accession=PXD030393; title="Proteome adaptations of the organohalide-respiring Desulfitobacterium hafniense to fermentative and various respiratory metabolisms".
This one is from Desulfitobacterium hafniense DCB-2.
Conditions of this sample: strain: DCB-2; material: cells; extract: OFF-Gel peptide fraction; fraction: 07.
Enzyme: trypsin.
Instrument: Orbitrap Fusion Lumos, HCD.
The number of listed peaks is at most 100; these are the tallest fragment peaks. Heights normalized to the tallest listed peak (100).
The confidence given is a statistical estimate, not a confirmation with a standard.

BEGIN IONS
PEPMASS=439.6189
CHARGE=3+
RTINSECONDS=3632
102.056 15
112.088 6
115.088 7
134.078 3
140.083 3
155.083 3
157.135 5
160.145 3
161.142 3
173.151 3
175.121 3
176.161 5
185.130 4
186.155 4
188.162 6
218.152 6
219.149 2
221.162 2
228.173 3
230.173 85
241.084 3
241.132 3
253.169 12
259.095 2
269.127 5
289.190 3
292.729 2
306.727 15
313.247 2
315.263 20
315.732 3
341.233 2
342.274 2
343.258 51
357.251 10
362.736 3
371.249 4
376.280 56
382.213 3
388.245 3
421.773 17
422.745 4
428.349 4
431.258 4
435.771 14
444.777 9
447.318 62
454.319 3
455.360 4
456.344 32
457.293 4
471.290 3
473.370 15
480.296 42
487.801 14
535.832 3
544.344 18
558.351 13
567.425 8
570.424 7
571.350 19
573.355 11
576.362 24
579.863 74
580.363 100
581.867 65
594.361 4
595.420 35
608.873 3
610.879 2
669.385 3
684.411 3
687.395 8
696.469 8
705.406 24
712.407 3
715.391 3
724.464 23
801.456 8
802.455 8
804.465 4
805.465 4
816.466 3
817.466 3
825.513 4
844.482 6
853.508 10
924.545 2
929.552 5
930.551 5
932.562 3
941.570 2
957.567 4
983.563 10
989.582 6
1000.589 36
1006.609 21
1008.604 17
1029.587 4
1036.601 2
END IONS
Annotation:
- 376.280: y1 +K(tmt)
- 447.318: y2 +A
- 576.362: y3 +E
- 705.406: y4 +E
- 431.258: y5++ +R
- 487.801: y6++ +L
- 343.258: b1 +(tmt)-I
- 456.344: b2 +L
- 306.727: b3++ +R
- 371.249: b4++ +E
- 435.771: b5++ +E
- 941.570: b6 +A
- 471.290: b6++
- 558.351: y3-H2O
- 687.395: y4-H2O
- 844.482: y5-NH3
- 422.745: y5-NH3++
- 957.567: y6-NH3
- 595.420: b3-NH3
- 724.464: b4-NH3
- 362.736: b4-NH3++
- 853.508: b5-NH3
- 924.545: b6-NH3
- 315.263: a1
- 428.349: a2
- 102.056: immonium E
- 112.088: immonium R-NH3
- 230.173: intact tag
Potential peptides:
#1 (tmt)-ILREEAK(tmt) (85%)
#2 (tmt)-LLREEAK(tmt) (10%)
Leucine and isoleucine cannot be told apart here.
Mods: a TMT 6/10/11-plex tag on the N-terminus and a TMT 6/10/11-plex tag on K7
Monoisotopic mass: 1315.8229 Da
Precursor error: +9.1 ppm
Intensity explained: 44%
Precursor neutral mass: 1315.835 Da